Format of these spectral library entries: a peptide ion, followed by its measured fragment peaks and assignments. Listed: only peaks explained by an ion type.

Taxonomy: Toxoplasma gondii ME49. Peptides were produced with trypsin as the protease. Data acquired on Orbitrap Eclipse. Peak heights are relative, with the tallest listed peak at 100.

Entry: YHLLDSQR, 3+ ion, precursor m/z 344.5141
productMz: 84.044 | h: 12 | annotation: Imm-Q-17
productMz: 86.096 | h: 100 | annotation: Imm-L/I
productMz: 88.039 | h: 8 | annotation: Imm-D
productMz: 101.070 | h: 6 | annotation: Imm-Q
productMz: 110.071 | h: 20 | annotation: Imm-H
productMz: 112.086 | h: 12 | annotation: Imm-R-17
productMz: 136.075 | h: 25 | annotation: Imm-Y
productMz: 157.108 | h: 5 | annotation: y1-18
productMz: 158.092 | h: 20 | annotation: y1-17
productMz: 175.119 | h: 59 | annotation: y1
productMz: 273.132 | h: 8 | annotation: a2
productMz: 286.151 | h: 20 | annotation: y2-17
productMz: 301.129 | h: 61 | annotation: b2
productMz: 303.178 | h: 8 | annotation: y2
productMz: 390.211 | h: 22 | annotation: y3
productMz: 414.213 | h: 35 | annotation: b3
productMz: 505.239 | h: 8 | annotation: y4
Reliability: almost certain, 99%

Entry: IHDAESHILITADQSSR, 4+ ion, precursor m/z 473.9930
productMz: 110.071 | h: 25 | annotation: Imm-H
productMz: 175.119 | h: 47 | annotation: y1
productMz: 251.150 | h: 28 | annotation: b2
productMz: 262.151 | h: 21 | annotation: y2
productMz: 349.184 | h: 52 | annotation: y3
productMz: 395.679 | h: 100 | annotation: b7^2
productMz: 452.220 | h: 76 | annotation: b8^2
productMz: 460.214 | h: 32 | annotation: y4-17
productMz: 477.243 | h: 34 | annotation: y4
productMz: 508.763 | h: 49 | annotation: b9^2
productMz: 592.273 | h: 30 | annotation: y5
productMz: 606.825 | h: 23 | annotation: b11-18^2
productMz: 653.289 | h: 16 | annotation: b6
productMz: 790.354 | h: 30 | annotation: b7
productMz: 903.435 | h: 16 | annotation: b8
Reliability: almost certain, 99%

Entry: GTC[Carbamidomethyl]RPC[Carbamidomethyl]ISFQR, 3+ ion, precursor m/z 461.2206
productMz: 112.086 | h: 3 | annotation: Imm-R-17
productMz: 120.081 | h: 10 | annotation: Imm-F
productMz: 131.081 | h: 13 | annotation: a2
productMz: 133.043 | h: 6 | annotation: Imm-C(cam)
productMz: 141.066 | h: 2 | annotation: b2-18
productMz: 159.076 | h: 9 | annotation: b2
productMz: 175.119 | h: 15 | annotation: y1
productMz: 230.095 | h: 3 | annotation: int(PC[Carbamidomethyl]-28)
productMz: 258.090 | h: 4 | annotation: int(PC[Carbamidomethyl])
productMz: 286.149 | h: 6 | annotation: y2-17
productMz: 303.178 | h: 6 | annotation: y2
productMz: 317.140 | h: 5 | annotation: int(C[Carbamidomethyl]R)
productMz: 366.651 | h: 3 | annotation: b6^2
productMz: 450.247 | h: 14 | annotation: y3
productMz: 454.223 | h: 4 | annotation: y7^2
productMz: 455.219 | h: 9 | annotation: parent-18^3
productMz: 475.210 | h: 5 | annotation: b4
productMz: 523.769 | h: 3 | annotation: y8-17^2
productMz: 532.278 | h: 17 | annotation: y8^2
productMz: 537.279 | h: 41 | annotation: y4
productMz: 574.225 | h: 4 | annotation: int(C[Carbamidomethyl]RPC[Carbamidomethyl])
productMz: 603.289 | h: 6 | annotation: y9-18^2
productMz: 603.782 | h: 4 | annotation: y9-17^2
productMz: 612.294 | h: 100 | annotation: y9^2
productMz: 650.363 | h: 10 | annotation: y5
productMz: 704.295 | h: 4 | annotation: a6
productMz: 732.294 | h: 8 | annotation: b6
productMz: 810.396 | h: 5 | annotation: y6
productMz: 907.448 | h: 22 | annotation: y7
Reliability: almost certain, 99%

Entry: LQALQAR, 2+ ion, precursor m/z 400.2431
productMz: 84.044 | h: 18 | annotation: Imm-Q-17
productMz: 86.096 | h: 100 | annotation: Imm-L/I
productMz: 101.070 | h: 19 | annotation: Imm-Q
productMz: 112.087 | h: 4 | annotation: Imm-R-17
productMz: 158.092 | h: 6 | annotation: y1-17
productMz: 175.119 | h: 23 | annotation: y1
productMz: 225.123 | h: 6 | annotation: b2-17
productMz: 242.150 | h: 12 | annotation: b2
productMz: 296.159 | h: 4 | annotation: b3-17
productMz: 313.187 | h: 7 | annotation: b3
productMz: 357.189 | h: 5 | annotation: y3-17
productMz: 374.215 | h: 4 | annotation: y3
productMz: 487.296 | h: 7 | annotation: y4
productMz: 541.313 | h: 4 | annotation: y5-17
productMz: 558.335 | h: 50 | annotation: y5
productMz: 669.373 | h: 13 | annotation: y6-17
productMz: 686.395 | h: 12 | annotation: y6
Reliability: almost certain, 99%

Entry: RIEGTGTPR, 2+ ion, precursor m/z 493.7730
productMz: 112.086 | h: 10 | annotation: Imm-R-17
productMz: 157.108 | h: 9 | annotation: y1-18
productMz: 158.092 | h: 5 | annotation: y1-17
productMz: 175.119 | h: 21 | annotation: y1
productMz: 242.195 | h: 2 | annotation: a2
productMz: 253.164 | h: 2 | annotation: b2-17
productMz: 255.145 | h: 38 | annotation: y2-17
productMz: 270.194 | h: 2 | annotation: b2
productMz: 272.171 | h: 8 | annotation: y2
productMz: 399.235 | h: 10 | annotation: b3
productMz: 484.766 | h: 38 | annotation: parent-18^2
productMz: 485.259 | h: 100 | annotation: parent-17^2
productMz: 588.310 | h: 18 | annotation: y6
productMz: 614.325 | h: 8 | annotation: b6
productMz: 687.377 | h: 13 | annotation: a7
productMz: 697.368 | h: 6 | annotation: b7-18
productMz: 698.348 | h: 5 | annotation: b7-17
productMz: 699.336 | h: 2 | annotation: y7-18
productMz: 715.373 | h: 32 | annotation: b7
productMz: 717.354 | h: 16 | annotation: y7
productMz: 812.430 | h: 5 | annotation: b8
productMz: 830.436 | h: 30 | annotation: y8
Reliability: almost certain, 99%

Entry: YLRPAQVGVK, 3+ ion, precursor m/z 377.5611
productMz: 84.044 | h: 10 | annotation: Imm-Q-17
productMz: 84.080 | h: 16 | annotation: Imm-K-17
productMz: 86.096 | h: 14 | annotation: Imm-L/I
productMz: 101.070 | h: 6 | annotation: Imm-Q
productMz: 129.102 | h: 31 | annotation: y1-18
productMz: 130.086 | h: 25 | annotation: y1-17
productMz: 136.075 | h: 100 | annotation: Imm-Y
productMz: 147.113 | h: 34 | annotation: y1
productMz: 246.182 | h: 5 | annotation: y2
productMz: 249.160 | h: 14 | annotation: a2
productMz: 297.157 | h: 6 | annotation: int(PAQ)
productMz: 303.203 | h: 17 | annotation: y3
productMz: 402.271 | h: 11 | annotation: y4
productMz: 427.764 | h: 12 | annotation: y8^2
productMz: 433.256 | h: 6 | annotation: b3
productMz: 453.259 | h: 5 | annotation: int(RPAQ)
productMz: 475.795 | h: 8 | annotation: y9-17^2
productMz: 484.308 | h: 24 | annotation: y9^2
productMz: 601.349 | h: 12 | annotation: b5
productMz: 698.427 | h: 8 | annotation: y7
productMz: 701.409 | h: 6 | annotation: a6
productMz: 729.403 | h: 9 | annotation: b6
Reliability: almost certain, 99%